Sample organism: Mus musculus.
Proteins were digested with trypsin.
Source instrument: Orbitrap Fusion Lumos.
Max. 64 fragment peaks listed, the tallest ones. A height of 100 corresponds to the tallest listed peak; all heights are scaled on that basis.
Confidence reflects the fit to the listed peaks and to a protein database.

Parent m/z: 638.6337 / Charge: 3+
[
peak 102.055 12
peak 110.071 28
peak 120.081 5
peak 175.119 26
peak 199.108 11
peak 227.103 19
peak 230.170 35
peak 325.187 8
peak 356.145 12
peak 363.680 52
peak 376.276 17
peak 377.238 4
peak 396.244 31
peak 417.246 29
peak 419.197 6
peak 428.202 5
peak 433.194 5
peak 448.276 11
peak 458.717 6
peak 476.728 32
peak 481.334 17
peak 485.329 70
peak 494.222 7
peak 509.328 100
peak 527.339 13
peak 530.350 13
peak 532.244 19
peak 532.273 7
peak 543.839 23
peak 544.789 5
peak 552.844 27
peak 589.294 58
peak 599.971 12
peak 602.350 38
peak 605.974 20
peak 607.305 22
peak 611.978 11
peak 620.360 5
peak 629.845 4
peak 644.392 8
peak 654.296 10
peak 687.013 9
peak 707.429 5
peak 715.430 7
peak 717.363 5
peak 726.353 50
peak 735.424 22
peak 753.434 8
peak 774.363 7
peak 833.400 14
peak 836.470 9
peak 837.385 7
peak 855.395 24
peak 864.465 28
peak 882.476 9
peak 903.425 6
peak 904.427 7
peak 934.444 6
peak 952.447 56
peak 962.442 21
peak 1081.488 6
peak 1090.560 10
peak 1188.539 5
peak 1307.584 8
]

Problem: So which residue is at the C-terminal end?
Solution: Residue: arginine (R).

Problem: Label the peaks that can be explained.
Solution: y1 175.119; y3 417.246; y4 532.273; y5 589.294; y6 726.353; y6++ 363.680; y7 855.395; y7++ 428.202; y8 952.447; y8++ 476.728; y9 1081.488; y11 1307.584; y11++ 654.296; b2 494.222; b3 607.305; b5 833.400; b6 962.442; b8 1188.539; y7-H2O 837.385; y7-H2O++ 419.197; y8-H2O 934.444; y9-H2O++ 532.244; b2-H3PO4 396.244; b3-H3PO4 509.328; b5-H3PO4 735.424; b6-H3PO4 864.465; b8-H3PO4 1090.560; p-H3PO4+++ 605.974; int PE-CO 199.108; int PE 227.103; int PEE 356.145; imm E 102.055; imm H 110.071; cleaved tag 230.170

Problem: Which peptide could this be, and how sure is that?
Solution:
#1 [TMT6plex]-PS[Phospho]IPEEPEHGDLER [99%]

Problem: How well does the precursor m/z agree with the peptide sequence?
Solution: Calculated m/z: 638.6330; error: +1.1 ppm.

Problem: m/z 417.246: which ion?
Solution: m/z 417.246 = y3; the last 3 residues (LER), charge 1+.